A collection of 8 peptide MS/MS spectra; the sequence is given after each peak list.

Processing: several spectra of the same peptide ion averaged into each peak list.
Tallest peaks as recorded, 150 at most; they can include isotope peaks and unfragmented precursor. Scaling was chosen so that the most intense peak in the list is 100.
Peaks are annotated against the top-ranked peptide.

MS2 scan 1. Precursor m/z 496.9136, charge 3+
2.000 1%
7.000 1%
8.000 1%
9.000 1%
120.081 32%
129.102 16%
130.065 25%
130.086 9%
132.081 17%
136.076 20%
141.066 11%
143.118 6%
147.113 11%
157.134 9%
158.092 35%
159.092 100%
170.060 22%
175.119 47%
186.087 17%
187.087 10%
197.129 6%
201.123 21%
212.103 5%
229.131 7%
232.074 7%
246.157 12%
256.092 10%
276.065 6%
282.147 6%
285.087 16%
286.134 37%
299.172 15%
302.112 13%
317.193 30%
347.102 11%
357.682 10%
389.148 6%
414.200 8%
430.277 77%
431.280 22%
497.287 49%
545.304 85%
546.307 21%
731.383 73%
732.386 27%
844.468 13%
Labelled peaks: 175.119: y1 +R, 246.157: y2 +A, 317.193: y3 +A, 430.277: y4 +L, 545.304: y5 +D, 731.383: y6 +W, 844.468: y7 +L, 186.087: b2 +NA, 299.172: b3 +L, 414.200: b4 +D, 229.131: y2-NH3, 357.682: y6-NH3^2, 282.147: b3-NH3, 158.092: a2, 232.074: int. C[Carbamidomethyl]A, 276.065: int. DC[Carbamidomethyl], 302.112: int. WD, 347.102: int. DC[Carbamidomethyl]A, 389.148: int. LDC[Carbamidomethyl], 159.092: W immonium, 431.280: y4 13C, 546.307: y5 13C, 732.386: y6 13C
First choice: NALDC[Carbamidomethyl]ALWDLAAR
Match confidence: 0.99
PTMs: carbamidomethylation on C5; Protein: L-Ala-D/L-Glu epimerase (ycjG, P51981)

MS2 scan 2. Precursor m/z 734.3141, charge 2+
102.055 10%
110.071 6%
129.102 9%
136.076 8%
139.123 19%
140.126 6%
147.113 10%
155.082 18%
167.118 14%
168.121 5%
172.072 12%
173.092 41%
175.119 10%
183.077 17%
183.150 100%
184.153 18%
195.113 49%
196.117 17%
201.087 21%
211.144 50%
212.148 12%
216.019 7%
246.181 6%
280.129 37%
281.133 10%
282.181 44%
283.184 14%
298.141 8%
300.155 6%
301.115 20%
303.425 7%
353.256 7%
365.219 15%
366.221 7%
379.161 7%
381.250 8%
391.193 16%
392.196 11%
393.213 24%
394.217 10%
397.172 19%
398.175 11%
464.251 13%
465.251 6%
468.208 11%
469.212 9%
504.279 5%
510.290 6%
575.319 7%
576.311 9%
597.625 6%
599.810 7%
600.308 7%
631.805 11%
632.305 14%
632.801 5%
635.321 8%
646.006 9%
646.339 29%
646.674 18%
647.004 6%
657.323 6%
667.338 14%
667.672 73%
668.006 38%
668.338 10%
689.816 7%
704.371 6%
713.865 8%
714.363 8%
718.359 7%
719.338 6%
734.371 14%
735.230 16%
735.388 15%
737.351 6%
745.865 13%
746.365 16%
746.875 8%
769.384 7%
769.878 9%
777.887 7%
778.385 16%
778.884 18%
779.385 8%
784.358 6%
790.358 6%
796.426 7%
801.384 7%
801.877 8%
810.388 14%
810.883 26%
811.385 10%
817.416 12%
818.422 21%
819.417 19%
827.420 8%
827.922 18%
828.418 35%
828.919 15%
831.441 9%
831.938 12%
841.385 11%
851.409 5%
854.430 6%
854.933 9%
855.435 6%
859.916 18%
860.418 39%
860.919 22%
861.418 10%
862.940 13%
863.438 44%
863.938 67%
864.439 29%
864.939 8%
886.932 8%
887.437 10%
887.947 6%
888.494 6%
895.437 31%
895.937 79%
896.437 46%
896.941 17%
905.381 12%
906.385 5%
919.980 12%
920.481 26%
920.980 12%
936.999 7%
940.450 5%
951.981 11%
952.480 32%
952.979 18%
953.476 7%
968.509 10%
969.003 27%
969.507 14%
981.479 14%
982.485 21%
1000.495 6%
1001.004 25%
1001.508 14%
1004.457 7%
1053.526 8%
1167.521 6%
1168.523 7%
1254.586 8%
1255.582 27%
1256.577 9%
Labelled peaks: 175.119: y1 +R, 790.358: y6, 905.381: y7 +D, 1004.457: y8 +V, 1167.521: y9 +Y, 172.072: b2 +NG, 301.115: b3 +E, 841.385: y7-CH4SO, 940.450: y8-CH4SO, 102.055: E immonium, 136.076: Y immonium, 906.385: y7 13C, 1168.523: y9 13C
First choice: NGEYVDAYYM[Oxidation]AR
Match confidence: 0.90
PTMs: oxidation on M10; Protein: L-amino acid N-acetyltransferase AaaT (aaaT, P46854)

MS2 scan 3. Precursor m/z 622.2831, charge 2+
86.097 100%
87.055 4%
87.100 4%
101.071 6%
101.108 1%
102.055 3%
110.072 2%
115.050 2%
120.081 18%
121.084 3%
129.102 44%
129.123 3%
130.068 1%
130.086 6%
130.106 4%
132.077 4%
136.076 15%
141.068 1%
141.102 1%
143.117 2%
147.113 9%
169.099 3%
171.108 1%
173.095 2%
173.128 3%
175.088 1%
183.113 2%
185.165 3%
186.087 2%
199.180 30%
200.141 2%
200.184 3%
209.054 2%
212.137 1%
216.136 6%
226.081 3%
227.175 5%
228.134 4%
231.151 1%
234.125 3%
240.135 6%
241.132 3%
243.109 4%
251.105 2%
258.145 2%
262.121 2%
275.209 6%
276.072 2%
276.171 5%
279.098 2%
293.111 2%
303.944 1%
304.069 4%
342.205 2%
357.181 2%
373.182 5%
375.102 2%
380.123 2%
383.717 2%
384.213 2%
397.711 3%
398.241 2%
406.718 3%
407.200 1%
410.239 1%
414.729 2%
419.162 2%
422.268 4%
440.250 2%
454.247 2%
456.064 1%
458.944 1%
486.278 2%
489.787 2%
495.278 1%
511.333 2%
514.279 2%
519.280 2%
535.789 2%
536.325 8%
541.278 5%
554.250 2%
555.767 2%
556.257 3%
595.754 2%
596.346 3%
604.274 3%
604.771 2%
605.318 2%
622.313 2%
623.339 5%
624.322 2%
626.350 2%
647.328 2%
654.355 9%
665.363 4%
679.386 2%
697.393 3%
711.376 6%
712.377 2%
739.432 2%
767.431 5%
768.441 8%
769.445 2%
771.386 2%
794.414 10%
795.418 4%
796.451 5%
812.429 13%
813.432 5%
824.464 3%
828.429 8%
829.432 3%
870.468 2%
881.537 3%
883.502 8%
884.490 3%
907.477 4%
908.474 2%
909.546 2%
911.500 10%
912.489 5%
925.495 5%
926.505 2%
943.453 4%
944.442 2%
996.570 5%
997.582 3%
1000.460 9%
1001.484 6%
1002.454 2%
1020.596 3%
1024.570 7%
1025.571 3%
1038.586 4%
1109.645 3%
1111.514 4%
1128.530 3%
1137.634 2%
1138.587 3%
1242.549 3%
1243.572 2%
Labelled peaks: 147.113: y1 +K, 275.209: y2 +K, 422.268: y3 +F, 536.325: y4 +N, 665.363: y5 +E, 828.429: y6 +Y, 943.453: y7 +D, 1000.460: y8 +G, 1128.530: y9 +Q, 129.102: y1-H2O, 130.086: y1-NH3, 1111.514: y9-NH3, 555.767: y9-H2O^2, 556.257: y9-NH3^2, 226.081: b2-H2O, 1243.572: prec, 87.055: N immonium, 101.071: Q immonium, 101.108: K immonium, 102.055: E immonium, 120.081: F immonium, 136.076: Y immonium, 121.084: F immonium 13C, 829.432: y6 13C, 944.442: y7 13C
First choice: N[Deamidated]QGDYENFKK
Match confidence: 0.99
PTMs: deamidation on N1; Protein: Translocation and assembly module subunit TamA (tamA, P0ADE4)

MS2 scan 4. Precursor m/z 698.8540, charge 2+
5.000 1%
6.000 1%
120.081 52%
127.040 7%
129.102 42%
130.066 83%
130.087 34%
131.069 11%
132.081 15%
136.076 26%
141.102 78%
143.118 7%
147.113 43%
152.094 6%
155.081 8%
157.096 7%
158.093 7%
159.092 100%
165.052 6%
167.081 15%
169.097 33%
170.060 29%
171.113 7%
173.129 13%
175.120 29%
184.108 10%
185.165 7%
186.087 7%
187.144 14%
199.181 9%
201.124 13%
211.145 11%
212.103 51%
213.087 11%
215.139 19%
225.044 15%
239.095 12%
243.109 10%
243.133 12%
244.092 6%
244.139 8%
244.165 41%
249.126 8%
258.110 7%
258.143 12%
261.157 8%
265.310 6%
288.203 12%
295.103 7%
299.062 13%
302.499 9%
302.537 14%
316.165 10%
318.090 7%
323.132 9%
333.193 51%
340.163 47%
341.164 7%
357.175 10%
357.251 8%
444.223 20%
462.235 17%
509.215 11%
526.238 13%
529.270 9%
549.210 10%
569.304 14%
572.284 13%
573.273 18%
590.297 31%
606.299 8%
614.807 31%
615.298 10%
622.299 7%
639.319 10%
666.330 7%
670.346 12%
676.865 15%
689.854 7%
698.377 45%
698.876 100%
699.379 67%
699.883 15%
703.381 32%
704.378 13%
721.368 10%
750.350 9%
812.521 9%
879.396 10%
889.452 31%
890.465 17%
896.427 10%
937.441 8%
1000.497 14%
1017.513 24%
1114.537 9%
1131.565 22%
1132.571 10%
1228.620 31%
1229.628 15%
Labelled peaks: 147.113: y1 +K, 333.193: y2 +W, 462.235: y3 +E, 590.297: y4 +Q, 703.381: y5 +L, 889.452: y6 +W, 1017.513: y7 +Q, 1131.565: y8 +N, 1228.620: y9 +P, 614.807: y9^2, 169.097: b2 +PA, 129.102: y1-H2O, 130.087: y1-NH3, 316.165: y2-NH3, 444.223: y3-H2O, 572.284: y4-H2O, 573.273: y4-NH3, 1000.497: y7-NH3, 1114.537: y8-NH3, 606.299: y9-NH3^2, 141.102: a2, 689.854: prec-H2O^2, 184.108: int. PN-CO, 212.103: int. PN, 243.109: int. NQ, 258.110: int. QE, 340.163: int. PNQ, 526.238: int. PNQW, 639.319: int. PNQWL, 159.092: W immonium, 341.164: int. PNQ 13C, 615.298: y9^2 13C, 704.378: y5 13C, 890.465: y6 13C, 1132.571: y8 13C, 1229.628: y9 13C
First choice: PAPNQWLQEWK
Match confidence: 0.99
PTMs: none

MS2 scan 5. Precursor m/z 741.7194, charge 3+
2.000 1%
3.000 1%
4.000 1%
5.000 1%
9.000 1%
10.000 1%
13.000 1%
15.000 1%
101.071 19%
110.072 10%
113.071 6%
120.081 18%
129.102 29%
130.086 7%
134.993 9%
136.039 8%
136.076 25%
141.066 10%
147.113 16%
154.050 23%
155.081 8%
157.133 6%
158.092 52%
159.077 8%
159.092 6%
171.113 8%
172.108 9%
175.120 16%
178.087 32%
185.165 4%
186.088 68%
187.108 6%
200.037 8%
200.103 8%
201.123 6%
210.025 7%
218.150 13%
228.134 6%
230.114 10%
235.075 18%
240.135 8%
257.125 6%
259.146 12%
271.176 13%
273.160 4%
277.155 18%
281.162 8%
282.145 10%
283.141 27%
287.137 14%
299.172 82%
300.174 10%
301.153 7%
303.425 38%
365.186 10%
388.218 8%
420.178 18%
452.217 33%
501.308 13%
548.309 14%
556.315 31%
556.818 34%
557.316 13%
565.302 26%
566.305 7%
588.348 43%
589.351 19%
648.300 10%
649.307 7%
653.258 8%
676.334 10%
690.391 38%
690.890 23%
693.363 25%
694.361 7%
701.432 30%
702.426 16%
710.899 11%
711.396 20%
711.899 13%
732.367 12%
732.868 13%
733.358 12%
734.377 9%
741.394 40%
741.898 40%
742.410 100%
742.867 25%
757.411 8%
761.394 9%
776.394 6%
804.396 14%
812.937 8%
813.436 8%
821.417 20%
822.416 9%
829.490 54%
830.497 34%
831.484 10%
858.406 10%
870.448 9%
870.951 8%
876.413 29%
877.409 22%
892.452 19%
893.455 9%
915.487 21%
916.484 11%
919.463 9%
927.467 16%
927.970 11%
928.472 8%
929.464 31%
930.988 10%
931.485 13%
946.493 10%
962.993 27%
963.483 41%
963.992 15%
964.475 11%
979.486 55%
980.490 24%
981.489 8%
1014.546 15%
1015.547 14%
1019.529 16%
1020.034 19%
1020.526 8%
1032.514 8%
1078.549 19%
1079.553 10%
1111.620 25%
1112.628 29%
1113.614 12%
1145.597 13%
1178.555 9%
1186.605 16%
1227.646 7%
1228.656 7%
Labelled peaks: 147.113: y1 +K, 218.150: y2 +A, 365.186: y3 +M[Oxidation], 452.217: y4 +S, 565.302: y5 +L, 693.363: y6 +Q, 821.417: y7 +Q, 892.452: y8 +A, 979.486: y9 +S, 1078.549: y10 +V, 812.937: y15^2, 870.448: y16^2 +N[Deamidated], 927.467: y17^2 +N, 962.993: y18^2 +A, 1019.529: y19^2 +L, 186.088: b2 +NA, 299.172: b3 +L, 1032.514: b10, 1145.597: b11 +L, 129.102: y1-H2O, 130.086: y1-NH3, 201.123: y2-NH3, 388.218: y4-CH4SO, 501.308: y5-CH4SO, 676.334: y6-NH3, 757.411: y7-CH4SO, 804.396: y7-NH3, 915.487: y9-CH4SO, 1014.546: y10-CH4SO, 930.988: y18-CH4SO^2, 281.162: b3-H2O, 282.145: b3-NH3, 1227.646: b12-NH3, 158.092: a2, 271.176: a3, 287.137: int. SAQ, 301.153: int. N[Deamidated]GK, 101.071: Q immonium, 120.081: F immonium, 300.174: b3 13C, 566.305: y5 13C, 694.361: y6 13C, 813.436: y15^2 13C, 822.416: y7 13C, 870.951: y16^2 13C, 893.455: y8 13C, 916.484: y9-CH4SO 13C, 927.970: y17^2 13C, 928.472: y17^2 13C2, 931.485: y18-CH4SO^2 13C, 963.483: y18^2 13C, 963.992: y18^2 13C2, 980.490: y9 13C, 981.489: y9 13C2, 1015.547: y10-CH4SO 13C, 1020.034: y19^2 13C, 1020.526: y19^2 13C2, 1079.553: y10 13C, 1228.656: b12-NH3 13C
First choice: NALANN[Deamidated]GKFTLVSAQQLSM[Oxidation]AK
Match confidence: 0.95
Other contenders: NALAN[Deamidated]NGKFTLVSAQQLSM[Oxidation]AK, probability 0.05
The fragments leave the site open.
PTMs: deamidation on N6 and oxidation on M19; Protein: Penicillin-binding protein activator LpoB (lpoB, P0AB38)

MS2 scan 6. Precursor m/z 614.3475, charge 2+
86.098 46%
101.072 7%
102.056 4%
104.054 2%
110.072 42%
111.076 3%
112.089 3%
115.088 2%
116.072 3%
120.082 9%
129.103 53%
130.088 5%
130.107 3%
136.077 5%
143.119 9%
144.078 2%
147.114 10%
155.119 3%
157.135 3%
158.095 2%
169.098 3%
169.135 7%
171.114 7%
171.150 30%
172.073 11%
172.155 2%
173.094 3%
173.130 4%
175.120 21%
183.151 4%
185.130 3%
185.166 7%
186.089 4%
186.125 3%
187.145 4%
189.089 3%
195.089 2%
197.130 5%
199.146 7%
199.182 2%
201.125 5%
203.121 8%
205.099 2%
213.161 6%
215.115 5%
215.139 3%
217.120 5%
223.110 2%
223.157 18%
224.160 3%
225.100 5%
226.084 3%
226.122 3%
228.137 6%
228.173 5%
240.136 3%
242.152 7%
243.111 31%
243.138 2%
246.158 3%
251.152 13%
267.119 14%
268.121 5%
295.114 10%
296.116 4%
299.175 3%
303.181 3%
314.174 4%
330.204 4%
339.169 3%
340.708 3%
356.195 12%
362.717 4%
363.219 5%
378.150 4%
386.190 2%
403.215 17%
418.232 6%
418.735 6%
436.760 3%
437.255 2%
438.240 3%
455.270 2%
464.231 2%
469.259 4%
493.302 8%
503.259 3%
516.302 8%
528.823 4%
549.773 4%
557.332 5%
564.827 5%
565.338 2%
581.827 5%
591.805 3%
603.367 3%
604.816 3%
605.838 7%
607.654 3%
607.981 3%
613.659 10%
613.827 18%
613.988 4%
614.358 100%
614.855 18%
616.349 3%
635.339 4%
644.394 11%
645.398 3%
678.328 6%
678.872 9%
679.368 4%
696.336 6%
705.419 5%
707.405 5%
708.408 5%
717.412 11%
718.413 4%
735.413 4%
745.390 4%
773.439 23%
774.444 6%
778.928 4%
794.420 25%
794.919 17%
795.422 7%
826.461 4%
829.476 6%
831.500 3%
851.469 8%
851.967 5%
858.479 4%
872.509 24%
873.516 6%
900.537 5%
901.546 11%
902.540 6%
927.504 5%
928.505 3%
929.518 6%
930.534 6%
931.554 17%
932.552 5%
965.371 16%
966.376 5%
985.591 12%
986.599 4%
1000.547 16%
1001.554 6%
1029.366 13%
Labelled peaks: 175.120: y1 +R, 403.215: y3 +PM, 516.302: y4 +I, 644.394: y5 +K, 773.439: y6 +E, 872.509: y7 +V, 436.760: y7^2, 985.591: y8 +L, 493.302: y8^2, 528.823: y9^2 +A, 557.332: y10^2 +G, 172.073: b2 +NG, 243.111: b3 +A, 356.195: b4 +L, 455.270: b5 +V, 158.095: y1-NH3, 386.190: y3-NH3, 225.100: b3-H2O, 226.084: b3-NH3, 339.169: b4-NH3, 437.255: b5-H2O, 438.240: b5-NH3, 144.078: a2, 215.115: a3, 605.838: prec-NH3^2, 614.358: prec^2, 242.152: int. GAL, 86.098: L/I immonium, 102.056: E immonium, 104.054: M immonium, 112.089: R-NH3 immonium, 614.855: prec^2 13C, 645.398: y5 13C, 774.444: y6 13C, 873.516: y7 13C, 986.599: y8 13C
First choice: NGALVEKIPMR
Match confidence: 0.99
PTMs: none

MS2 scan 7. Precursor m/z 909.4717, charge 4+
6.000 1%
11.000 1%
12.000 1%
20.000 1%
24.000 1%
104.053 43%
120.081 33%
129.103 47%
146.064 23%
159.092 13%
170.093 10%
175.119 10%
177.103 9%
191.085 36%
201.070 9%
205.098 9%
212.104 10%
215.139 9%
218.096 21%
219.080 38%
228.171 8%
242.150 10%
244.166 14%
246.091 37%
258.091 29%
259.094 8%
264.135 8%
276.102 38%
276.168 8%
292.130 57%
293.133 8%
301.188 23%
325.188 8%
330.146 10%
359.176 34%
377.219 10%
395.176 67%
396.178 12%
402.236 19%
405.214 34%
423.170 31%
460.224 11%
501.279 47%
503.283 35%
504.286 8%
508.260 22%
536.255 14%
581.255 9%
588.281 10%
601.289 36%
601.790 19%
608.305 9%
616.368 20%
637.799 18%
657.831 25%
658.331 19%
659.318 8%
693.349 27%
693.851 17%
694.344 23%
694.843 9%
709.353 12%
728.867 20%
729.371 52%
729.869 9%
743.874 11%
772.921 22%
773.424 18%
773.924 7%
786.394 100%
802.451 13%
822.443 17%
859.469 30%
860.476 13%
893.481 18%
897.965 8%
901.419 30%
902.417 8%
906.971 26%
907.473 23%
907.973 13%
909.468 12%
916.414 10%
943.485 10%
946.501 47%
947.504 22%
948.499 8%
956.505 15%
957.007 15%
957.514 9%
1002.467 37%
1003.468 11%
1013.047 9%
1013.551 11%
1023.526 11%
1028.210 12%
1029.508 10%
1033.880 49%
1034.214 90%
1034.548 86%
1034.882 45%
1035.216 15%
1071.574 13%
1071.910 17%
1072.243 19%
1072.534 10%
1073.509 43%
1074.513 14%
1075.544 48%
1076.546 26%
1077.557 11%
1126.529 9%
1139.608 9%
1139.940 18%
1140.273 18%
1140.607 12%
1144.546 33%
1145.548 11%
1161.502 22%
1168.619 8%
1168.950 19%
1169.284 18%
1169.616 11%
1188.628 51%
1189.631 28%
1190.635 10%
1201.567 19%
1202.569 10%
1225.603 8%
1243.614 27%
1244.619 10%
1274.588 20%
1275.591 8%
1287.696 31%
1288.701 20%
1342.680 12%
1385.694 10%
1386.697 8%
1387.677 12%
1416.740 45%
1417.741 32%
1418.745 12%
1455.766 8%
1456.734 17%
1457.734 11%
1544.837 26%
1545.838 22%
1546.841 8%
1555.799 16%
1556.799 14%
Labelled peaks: 244.166: y2 +PK, 301.188: y3 +G, 402.236: y4 +T, 503.283: y5 +T, 616.368: y6 +I, 802.451: y7 +W, 859.469: y8 +G, 946.501: y9 +S, 1075.544: y10 +E, 1188.628: y11 +L, 1287.696: y12 +V, 1416.740: y13 +E, 1544.837: y14 +K, 772.921: y14^2, 1033.880: y29^3, 1071.574: y30^3 +L, 1139.608: y32^3 +GF, 1168.619: y33^3 +S, 219.080: b2 +MS, 276.102: b3 +G, 423.170: b4 +F, 536.255: b5 +L, 129.103: y1-H2O, 201.070: b2-H2O, 258.091: b3-H2O, 191.085: a2, 395.176: a4, 508.260: a5, 909.468: prec^4, 242.150: int. AAV, 292.130: int. SGF, 359.176: int. AMGV, 405.214: int. SGFL, 104.053: M immonium, 120.081: F immonium, 159.092: W immonium, 259.094: b3-H2O 13C, 293.133: int. SGF 13C, 396.178: a4 13C, 504.286: y5 13C, 773.424: y14^2 13C, 773.924: y14^2 13C2, 860.476: y8 13C, 947.504: y9 13C, 948.499: y9 13C2, 1034.214: y29^3 13C, 1034.548: y29^3 13C2, 1034.882: y29^3 13C3, 1071.910: y30^3 13C, 1072.243: y30^3 13C2, 1076.546: y10 13C, 1077.557: y10 13C2, 1139.940: y32^3 13C, 1140.273: y32^3 13C2, 1140.607: y32^3 13C3, 1168.950: y33^3 13C, 1169.284: y33^3 13C2, 1169.616: y33^3 13C3, 1189.631: y11 13C, 1190.635: y11 13C2, 1288.701: y12 13C, 1417.741: y13 13C, 1418.745: y13 13C2, 1545.838: y14 13C, 1546.841: y14 13C2
First choice: MSGFLPFSRPAMGVEELAAVKEVLESGWITTGPK
Match confidence: 0.99
PTMs: none

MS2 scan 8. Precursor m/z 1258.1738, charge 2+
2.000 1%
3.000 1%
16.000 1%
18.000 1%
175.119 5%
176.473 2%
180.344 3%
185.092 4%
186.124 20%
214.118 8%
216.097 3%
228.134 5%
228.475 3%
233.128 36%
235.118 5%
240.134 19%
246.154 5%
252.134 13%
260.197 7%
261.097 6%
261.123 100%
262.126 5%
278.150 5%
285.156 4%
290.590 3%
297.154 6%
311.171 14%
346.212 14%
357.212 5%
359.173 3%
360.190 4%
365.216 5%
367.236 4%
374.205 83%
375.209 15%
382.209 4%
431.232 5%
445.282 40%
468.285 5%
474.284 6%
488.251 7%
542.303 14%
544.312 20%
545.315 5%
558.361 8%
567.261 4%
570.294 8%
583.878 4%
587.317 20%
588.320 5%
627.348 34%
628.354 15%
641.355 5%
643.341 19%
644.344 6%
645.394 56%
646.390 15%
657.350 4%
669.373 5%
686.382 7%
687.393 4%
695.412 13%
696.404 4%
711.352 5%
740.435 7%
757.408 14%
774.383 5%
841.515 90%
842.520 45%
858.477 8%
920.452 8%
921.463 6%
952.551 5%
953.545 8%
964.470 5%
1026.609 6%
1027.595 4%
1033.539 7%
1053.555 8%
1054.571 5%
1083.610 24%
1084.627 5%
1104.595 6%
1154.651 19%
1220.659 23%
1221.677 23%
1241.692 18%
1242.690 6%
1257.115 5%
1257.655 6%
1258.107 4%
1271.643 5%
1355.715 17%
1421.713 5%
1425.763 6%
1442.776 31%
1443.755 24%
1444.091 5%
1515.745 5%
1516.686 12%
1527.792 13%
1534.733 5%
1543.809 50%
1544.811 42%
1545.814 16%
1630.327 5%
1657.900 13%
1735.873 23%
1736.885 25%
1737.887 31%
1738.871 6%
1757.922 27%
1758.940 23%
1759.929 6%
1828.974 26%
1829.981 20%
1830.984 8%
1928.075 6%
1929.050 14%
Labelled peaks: 260.197: y2 +LK, 445.282: y4 +AN, 558.361: y5 +L, 645.394: y6 +S, 841.515: y8 +PV, 1026.609: y10 +GQ, 1083.610: y11 +G, 1154.651: y12 +A, 1241.692: y13 +S, 1443.755: y15 +SN[Deamidated], 1657.900: y17 +IT, 1929.050: y20 +VAT, 214.118: b2 +NV, 311.171: b3 +P, 587.317: b5 +YI, 686.382: b6 +V, 757.408: b7 +A, 858.477: b8 +T, 357.212: y3-NH3, 952.551: y9-NH3, 1425.763: y15-H2O, 1527.792: y16-NH3, 570.294: b5-NH3, 669.373: b6-NH3, 953.545: b9-H2O, 1054.571: b10-H2O, 186.124: a2, 216.097: int. SAG, 360.190: int. VPY, 374.205: int. PYI, 382.209: int. GQPV, 468.285: int. PVSLA, 544.312: int. PYIVA, 375.209: int. PYI 13C, 545.315: int. PYIVA 13C, 588.320: b5 13C, 646.390: y6 13C, 687.393: b6 13C, 842.520: y8 13C, 1027.595: y10 13C, 1084.627: y11 13C, 1242.690: y13 13C
First choice: NVPYIVATITSN[Deamidated]SAGGQPVSLANLK
Match confidence: 0.99
PTMs: deamidation on N12; Protein: Tryptophanase (tnaA, P0A853)

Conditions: Origin (species): Escherichia coli. Fragmented using HCD.